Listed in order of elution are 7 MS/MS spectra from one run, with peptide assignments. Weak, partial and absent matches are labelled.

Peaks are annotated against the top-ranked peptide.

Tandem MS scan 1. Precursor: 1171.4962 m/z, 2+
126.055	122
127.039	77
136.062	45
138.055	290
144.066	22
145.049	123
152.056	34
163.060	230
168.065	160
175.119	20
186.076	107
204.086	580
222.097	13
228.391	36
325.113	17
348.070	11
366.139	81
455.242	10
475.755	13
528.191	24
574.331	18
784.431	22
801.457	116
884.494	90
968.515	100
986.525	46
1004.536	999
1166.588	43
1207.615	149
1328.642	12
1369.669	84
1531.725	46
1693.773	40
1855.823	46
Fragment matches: y_1 175.119; y_5 574.331; oxonium HexNAc fragment 138.055; oxonium HexNAc fragment 144.066; oxonium HexNAc-2H2O 168.065; oxonium HexNAc-H2O 186.076; oxonium HexNAc 204.086; oxonium HexHexNAc 366.139; oxonium Hex2HexNAc 528.191; Y0 801.457; Y1 1004.536; Y2 1207.615; Y3 1369.669; Y4 1531.725; Y5 1693.773
Proposed peptides:
* N[+1540.5285]LTQVAR, probability 90%

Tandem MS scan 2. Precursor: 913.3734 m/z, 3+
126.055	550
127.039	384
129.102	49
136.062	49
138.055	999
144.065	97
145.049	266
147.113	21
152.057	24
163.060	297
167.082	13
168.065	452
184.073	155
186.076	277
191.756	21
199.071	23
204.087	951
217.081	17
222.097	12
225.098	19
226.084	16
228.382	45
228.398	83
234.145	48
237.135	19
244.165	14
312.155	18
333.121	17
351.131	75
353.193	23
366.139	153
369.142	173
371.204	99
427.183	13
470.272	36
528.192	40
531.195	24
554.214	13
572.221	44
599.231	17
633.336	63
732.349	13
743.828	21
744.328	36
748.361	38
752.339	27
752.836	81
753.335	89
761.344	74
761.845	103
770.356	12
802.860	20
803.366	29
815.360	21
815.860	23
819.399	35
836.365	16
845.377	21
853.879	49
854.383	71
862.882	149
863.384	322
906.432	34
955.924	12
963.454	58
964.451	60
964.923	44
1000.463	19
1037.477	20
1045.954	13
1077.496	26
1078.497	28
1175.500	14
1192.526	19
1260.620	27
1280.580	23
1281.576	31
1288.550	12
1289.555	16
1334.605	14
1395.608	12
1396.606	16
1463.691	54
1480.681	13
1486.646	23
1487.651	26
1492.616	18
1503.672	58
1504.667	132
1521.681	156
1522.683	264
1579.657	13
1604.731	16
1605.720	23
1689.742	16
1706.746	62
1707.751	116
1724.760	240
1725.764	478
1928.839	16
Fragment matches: y_1 147.113; y_2 234.145; y_3 371.204; y_4 470.272; y_5 633.336; y_6 748.361; y_7 819.399; y_8 906.432; y_9 963.454; y_10 1077.496; y_11 1192.526; b_2 217.081; b_12 1288.550; y_1-H2O 129.102; y_3-H2O 353.193; y_11-NH3 1175.500; b_2-H2O 199.071; b_3-H2O 312.155; b_4-H2O 427.183; b_6-NH3 599.231; oxonium HexNAc fragment 138.055; oxonium HexNAc fragment 144.065; oxonium HexNAc-2H2O 168.065; oxonium HexNAc-H2O 186.076; oxonium HexNAc 204.087; oxonium HexHexNAc 366.139; oxonium Hex2HexNAc 528.192; Y0++ 761.344; Y1++ 862.882; Y0 1521.681; Y1 1724.760; internal HS 225.098; internal VH 237.135; Y0++ isotope 761.845; y_9 isotope 964.451; y_10 isotope 1078.497; b_12 isotope 1289.555; Y0 isotope 1522.683; Y1 isotope 1725.764
Proposed peptides:
* ESLDN[+1216.4229]GSADYVHSK, probability 90%

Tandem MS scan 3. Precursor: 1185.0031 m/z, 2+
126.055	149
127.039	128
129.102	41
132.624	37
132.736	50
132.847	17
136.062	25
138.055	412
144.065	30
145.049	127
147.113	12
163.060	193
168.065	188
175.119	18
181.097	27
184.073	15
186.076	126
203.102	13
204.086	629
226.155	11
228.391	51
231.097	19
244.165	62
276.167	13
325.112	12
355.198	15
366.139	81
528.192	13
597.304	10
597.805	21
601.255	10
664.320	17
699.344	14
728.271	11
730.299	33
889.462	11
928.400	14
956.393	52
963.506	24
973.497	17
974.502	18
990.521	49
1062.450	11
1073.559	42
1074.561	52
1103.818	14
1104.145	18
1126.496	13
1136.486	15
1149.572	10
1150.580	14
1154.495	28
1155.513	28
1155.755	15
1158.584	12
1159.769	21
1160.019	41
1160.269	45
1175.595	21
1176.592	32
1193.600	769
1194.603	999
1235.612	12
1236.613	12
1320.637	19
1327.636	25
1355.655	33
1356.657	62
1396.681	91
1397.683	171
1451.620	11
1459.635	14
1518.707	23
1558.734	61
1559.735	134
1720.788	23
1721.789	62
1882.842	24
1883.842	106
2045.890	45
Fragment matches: y_1 175.119; y_2 276.167; y_8 889.462; b_2 231.097; a_2 203.102; oxonium HexNAc fragment 138.055; oxonium HexNAc fragment 144.065; oxonium HexNAc-2H2O 168.065; oxonium HexNAc-H2O 186.076; oxonium HexNAc 204.086; oxonium HexHexNAc 366.139; oxonium Hex2HexNAc 528.192; Y1++ 597.304; Y0 990.521; Y1 1193.600; Y2 1396.681; Y3 1558.734; Y4 1720.788; Y5 1882.842; Y1 isotope 1194.603
Proposed peptides:
* TESALN[+1378.4757]VTR, probability 90%

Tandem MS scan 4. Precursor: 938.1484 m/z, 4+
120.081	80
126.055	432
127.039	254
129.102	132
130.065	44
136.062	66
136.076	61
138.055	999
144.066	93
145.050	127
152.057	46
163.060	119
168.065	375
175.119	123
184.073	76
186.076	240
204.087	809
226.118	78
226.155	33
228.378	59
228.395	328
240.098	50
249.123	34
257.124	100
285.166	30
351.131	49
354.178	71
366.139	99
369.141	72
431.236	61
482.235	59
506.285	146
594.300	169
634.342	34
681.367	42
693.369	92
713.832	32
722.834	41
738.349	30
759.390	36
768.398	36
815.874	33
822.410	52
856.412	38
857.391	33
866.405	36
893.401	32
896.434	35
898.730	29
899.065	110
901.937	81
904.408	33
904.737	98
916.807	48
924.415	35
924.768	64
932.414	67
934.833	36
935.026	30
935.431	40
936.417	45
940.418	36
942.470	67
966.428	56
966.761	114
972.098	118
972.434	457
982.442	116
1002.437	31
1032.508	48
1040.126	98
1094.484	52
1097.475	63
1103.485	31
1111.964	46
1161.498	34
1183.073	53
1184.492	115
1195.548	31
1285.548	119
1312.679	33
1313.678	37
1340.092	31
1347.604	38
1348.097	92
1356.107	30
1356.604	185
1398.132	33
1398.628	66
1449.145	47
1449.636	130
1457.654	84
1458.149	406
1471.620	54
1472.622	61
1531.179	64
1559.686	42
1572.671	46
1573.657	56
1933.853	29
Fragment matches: y_1 175.119; y_3 431.236; y_4 594.300; y_5 693.369; y_6 822.410; y_7 982.442; y_8 1097.475; y_9 1184.492; y_10 1285.548; y_11 1471.620; y_12 1572.671; b_6 759.390; b_11++ 713.832; y_2-H2O 285.166; oxonium HexNAc fragment 138.055; oxonium HexNAc fragment 144.066; oxonium HexNAc-2H2O 168.065; oxonium HexNAc-H2O 186.076; oxonium HexNAc 204.087; oxonium HexHexNAc 366.139; Y0+++ 904.408; Y1+++ 972.098; Y0++ 1356.107; Y1++ 1457.654; internal QQ 257.124; immonium Y 136.076; Y0+++ isotope 904.737; y_11 isotope 1472.622
Proposed peptides:
* RKVC[+57.0215]TNHNETWTSDC[+57.0215]EVYQQR carrying about 1038 Da of N-glycan of unsettled composition, probability 90%

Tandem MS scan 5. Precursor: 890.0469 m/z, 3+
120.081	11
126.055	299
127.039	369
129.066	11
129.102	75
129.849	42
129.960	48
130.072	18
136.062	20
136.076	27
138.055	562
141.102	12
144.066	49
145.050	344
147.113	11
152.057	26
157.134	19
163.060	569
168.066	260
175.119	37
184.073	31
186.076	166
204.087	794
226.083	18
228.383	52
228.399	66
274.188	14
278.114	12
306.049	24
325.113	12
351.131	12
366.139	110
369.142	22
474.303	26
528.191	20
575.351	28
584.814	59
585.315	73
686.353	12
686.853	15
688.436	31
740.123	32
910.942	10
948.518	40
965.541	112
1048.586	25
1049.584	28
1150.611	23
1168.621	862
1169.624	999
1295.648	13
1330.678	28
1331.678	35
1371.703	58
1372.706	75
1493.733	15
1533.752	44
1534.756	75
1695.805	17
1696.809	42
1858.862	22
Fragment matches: y_1 175.119; y_2 274.188; y_4 474.303; y_5 575.351; y_6 688.436; b_2 278.114; oxonium HexNAc fragment 138.055; oxonium HexNAc fragment 144.066; oxonium HexNAc-2H2O 168.066; oxonium HexNAc-H2O 186.076; oxonium HexNAc 204.087; oxonium HexHexNAc 366.139; oxonium Hex2HexNAc 528.191; Y1++ 584.814; Y2++ 686.353; Y0 965.541; Y1 1168.621; Y2 1371.703; Y3 1533.752; Y4 1695.805; immonium Y 136.076; Y1++ isotope 585.315; Y2++ isotope 686.853; Y1 isotope 1169.624; Y2 isotope 1372.706; Y3 isotope 1534.756
Proposed peptides:
* YN[+1702.5813]ITTVVR, probability 90%

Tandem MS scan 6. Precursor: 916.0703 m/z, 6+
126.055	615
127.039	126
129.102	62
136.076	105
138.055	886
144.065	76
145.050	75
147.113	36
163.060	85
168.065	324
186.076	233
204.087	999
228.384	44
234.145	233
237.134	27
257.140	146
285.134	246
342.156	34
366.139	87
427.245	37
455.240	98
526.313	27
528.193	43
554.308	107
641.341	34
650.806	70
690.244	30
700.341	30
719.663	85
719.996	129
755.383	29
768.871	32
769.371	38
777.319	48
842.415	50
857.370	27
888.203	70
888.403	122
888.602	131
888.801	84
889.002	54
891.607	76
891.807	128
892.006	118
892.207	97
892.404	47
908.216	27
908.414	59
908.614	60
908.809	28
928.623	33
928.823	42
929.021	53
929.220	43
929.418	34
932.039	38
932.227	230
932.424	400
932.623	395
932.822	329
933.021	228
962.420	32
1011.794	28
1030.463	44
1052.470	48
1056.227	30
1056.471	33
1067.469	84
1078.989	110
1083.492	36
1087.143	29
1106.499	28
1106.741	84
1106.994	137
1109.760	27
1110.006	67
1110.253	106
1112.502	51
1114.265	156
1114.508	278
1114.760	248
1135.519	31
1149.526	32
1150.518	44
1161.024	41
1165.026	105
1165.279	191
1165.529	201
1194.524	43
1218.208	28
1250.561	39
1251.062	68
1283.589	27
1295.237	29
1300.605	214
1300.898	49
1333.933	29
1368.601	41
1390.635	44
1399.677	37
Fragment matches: no ion series assigned
Proposed peptides: not identified

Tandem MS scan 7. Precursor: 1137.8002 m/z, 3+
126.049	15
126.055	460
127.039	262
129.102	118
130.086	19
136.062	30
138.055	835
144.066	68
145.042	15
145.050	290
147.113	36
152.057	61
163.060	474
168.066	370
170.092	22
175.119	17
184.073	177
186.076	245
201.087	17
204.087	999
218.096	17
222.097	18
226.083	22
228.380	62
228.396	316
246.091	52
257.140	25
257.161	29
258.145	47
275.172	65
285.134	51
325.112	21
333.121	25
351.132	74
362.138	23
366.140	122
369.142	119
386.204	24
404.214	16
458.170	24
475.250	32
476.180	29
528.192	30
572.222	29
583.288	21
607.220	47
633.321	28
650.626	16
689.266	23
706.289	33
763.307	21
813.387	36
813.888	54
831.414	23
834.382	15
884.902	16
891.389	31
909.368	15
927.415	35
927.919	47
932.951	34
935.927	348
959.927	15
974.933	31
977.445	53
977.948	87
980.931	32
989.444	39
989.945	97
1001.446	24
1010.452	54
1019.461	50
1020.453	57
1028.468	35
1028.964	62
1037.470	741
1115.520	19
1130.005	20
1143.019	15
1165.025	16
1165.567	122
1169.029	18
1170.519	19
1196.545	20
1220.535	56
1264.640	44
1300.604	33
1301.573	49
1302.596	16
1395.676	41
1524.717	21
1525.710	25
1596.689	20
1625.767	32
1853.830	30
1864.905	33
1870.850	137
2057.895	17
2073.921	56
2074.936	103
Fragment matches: y_1 147.113; y_2 275.172; y_3 404.214; y_4 475.250; y_6 633.321; y_9 1037.470; y_10 1165.567; y_10++ 583.288; y_11 1264.640; y_12 1395.676; y_13 1524.717; y_14 1625.767; y_14++ 813.387; b_2 246.091; b_4 476.180; b_5 607.220; b_6 706.289; b_7 834.382; b_14 1596.689; y_1-H2O 129.102; y_1-NH3 130.086; y_2-H2O 257.161; y_2-NH3 258.145; y_3-H2O 386.204; y_9-H2O 1019.461; y_9-NH3 1020.453; b_4-H2O 458.170; b_6-NH3 689.266; b_10-H2O 1220.535; a_2 218.096; oxonium HexNAc fragment 138.055; oxonium HexNAc fragment 144.066; oxonium HexNAc-2H2O 168.066; oxonium HexNAc-H2O 186.076; oxonium HexNAc 204.087; oxonium HexHexNAc 366.140; oxonium Hex2HexNAc 528.192; Y0++ 935.927; Y0 1870.850; Y1 2073.921; internal AE 201.087; internal MTE 362.138; y_14++ isotope 813.888; y_13 isotope 1525.710; Y1 isotope 2074.936
Proposed peptides:
* N[+1540.5285]MTEMVKPC[+57.0215]FSAAEQK, probability 90%

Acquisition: Species in the dataset: Spodoptera frugiperda and Trichoplusia ni. Protease for the digest: trypsin. Acquisition instrument: Orbitrap Exploris 480.